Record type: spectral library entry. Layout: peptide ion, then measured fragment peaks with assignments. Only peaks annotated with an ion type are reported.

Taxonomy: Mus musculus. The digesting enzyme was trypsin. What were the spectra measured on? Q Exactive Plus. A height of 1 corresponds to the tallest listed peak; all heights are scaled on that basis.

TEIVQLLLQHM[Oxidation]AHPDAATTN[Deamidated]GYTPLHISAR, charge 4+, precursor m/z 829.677
BEGIN PEAKS
mz: 228.134, int: 0.114 (int. VQ)
mz: 231.097, int: 0.665 (b2)
mz: 242.149, int: 0.101 (int. QL)
mz: 243.132, int: 0.038 (int. EI)
mz: 292.168, int: 0.195 (y5(2+))
mz: 333.188, int: 0.156 (y3)
mz: 341.217, int: 0.137 (int. IVQ)
mz: 344.182, int: 0.397 (b3)
mz: 355.161, int: 0.033 (int. PDAA)
mz: 355.231, int: 0.031 (int. QLL)
mz: 397.238, int: 0.217 (y7(2+))
mz: 443.251, int: 0.133 (b4)
mz: 446.272, int: 0.199 (y4)
mz: 447.762, int: 0.083 (y8(2+))
mz: 557.804, int: 0.037 (y10(2+))
mz: 571.308, int: 0.083 (b5)
mz: 583.332, int: 0.269 (y5)
mz: 684.386, int: 0.103 (b6)
mz: 696.413, int: 0.080 (y6)
mz: 793.469, int: 1.000 (y7)
mz: 893.449, int: 0.114 (y17(2+))
mz: 894.522, int: 0.239 (y8)
mz: 953.468, int: 0.034 (y18-17(2+))
mz: 1057.574, int: 0.078 (y9)
mz: 1071.018, int: 0.037 (y20(2+))
mz: 1071.518, int: 0.078 (y20(2+) 13C)
mz: 1114.600, int: 0.174 (y10)
mz: 1211.592, int: 0.060 (b22(2+))
mz: 1229.628, int: 0.097 (y11)
mz: 1330.677, int: 0.097 (y12)
mz: 1431.730, int: 0.065 (y13)
mz: 1530.826, int: 0.038 (b13)
END PEAKS
Confidence: 0.95